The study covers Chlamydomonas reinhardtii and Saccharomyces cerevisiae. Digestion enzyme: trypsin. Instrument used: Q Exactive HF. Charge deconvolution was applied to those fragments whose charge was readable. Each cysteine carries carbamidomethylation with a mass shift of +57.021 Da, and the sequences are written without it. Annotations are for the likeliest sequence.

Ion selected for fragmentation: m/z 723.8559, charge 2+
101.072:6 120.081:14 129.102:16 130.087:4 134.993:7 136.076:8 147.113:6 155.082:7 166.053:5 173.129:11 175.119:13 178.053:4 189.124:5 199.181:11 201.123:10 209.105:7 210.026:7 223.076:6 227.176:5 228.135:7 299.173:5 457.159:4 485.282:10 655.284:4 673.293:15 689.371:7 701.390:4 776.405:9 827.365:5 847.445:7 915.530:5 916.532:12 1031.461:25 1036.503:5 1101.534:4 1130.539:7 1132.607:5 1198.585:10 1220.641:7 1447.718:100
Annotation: y2 = 189.124, b2 = 209.105, b6 = 673.293, b8 = 827.365, b10 = 1031.461, b11 = 1130.539, y3-H2O = 299.173, b6-H2O = 655.284, imm. Q = 101.072, imm. F = 120.081
Sequence: AHTSEFPGFGVQVA
Estimated confidence: good
Chemical formula: C66H95N17O20
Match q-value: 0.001
Protein's organism: Saccharomyces cerevisiae
Precursor neutral mass: 1445.697 Da
Order not fixed by the main ion series: A1-H2, T3-F6, P7-G8, F9-G10, V13-A14